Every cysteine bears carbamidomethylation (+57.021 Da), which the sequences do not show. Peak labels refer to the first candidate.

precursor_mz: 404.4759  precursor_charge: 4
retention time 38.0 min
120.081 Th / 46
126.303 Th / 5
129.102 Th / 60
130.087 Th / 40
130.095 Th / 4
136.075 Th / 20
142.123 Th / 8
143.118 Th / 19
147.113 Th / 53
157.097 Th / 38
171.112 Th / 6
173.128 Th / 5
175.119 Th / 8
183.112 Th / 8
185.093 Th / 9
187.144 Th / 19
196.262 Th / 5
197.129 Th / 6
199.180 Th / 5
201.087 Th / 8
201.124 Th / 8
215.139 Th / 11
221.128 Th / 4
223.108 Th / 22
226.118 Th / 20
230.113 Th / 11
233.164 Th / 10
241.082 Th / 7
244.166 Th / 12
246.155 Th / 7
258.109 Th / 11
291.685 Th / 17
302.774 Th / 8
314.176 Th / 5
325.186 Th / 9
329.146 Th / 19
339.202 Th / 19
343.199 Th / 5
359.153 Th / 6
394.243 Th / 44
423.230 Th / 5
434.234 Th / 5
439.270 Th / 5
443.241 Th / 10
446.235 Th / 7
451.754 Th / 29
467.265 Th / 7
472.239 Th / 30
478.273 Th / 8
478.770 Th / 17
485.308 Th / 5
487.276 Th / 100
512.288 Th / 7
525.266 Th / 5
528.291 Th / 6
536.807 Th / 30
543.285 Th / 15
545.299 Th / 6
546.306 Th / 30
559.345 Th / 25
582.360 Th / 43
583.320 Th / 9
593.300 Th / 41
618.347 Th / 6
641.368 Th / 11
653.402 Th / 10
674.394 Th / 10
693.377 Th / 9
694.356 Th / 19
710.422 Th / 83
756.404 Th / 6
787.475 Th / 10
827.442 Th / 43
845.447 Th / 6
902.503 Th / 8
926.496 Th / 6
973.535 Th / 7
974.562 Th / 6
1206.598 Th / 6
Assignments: 147.113: y1 +K; 674.394: y5; 787.475: y6 +L; 394.243: y6²⁺; 902.503: y7 +D; 451.754: y7²⁺; 973.535: y8 +A; 487.276: y8²⁺; 325.186: y8³⁺; 536.807: y9²⁺ +V; 215.139: b2 +LT; 343.199: b3 +Q; 472.239: b4 +E; 543.285: b5 +A; 129.102: y1-H2O; 130.087: y1-NH3; 443.241: y7-NH3²⁺; 478.273: y8-H2O²⁺; 478.770: y8-NH3²⁺; 528.291: y9-NH3²⁺; 197.129: b2-H2O; 525.266: b5-H2O; 187.144: a2; 329.146: internal-QEA; 359.153: internal-TQE
Best hit: LTQEAVADLERNKK (prob. 99%)
PTMs: none
Molecular formula: C68H119N21O24
Monoisotopic mass: 1613.8737 Da
Precursor error: +0.5 ppm
Explained intensity: 42%
Bond coverage: 9 of 13
Neutral mass: 1613.874 Da
Probable co-eluting peptide: VGAPQLPK (2+), giving 157.097: b2; 244.166: y2; 485.308: y4; 582.360: y5; 653.402: y6; 710.422: y7

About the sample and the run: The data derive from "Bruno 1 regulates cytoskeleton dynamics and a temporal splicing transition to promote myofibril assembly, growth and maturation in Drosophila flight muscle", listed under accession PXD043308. Sampled organism(s): Drosophila melanogaster. Sample details: material: flight muscle. The digesting enzyme was trypsin. Instrument: Q Exactive HF, HCD.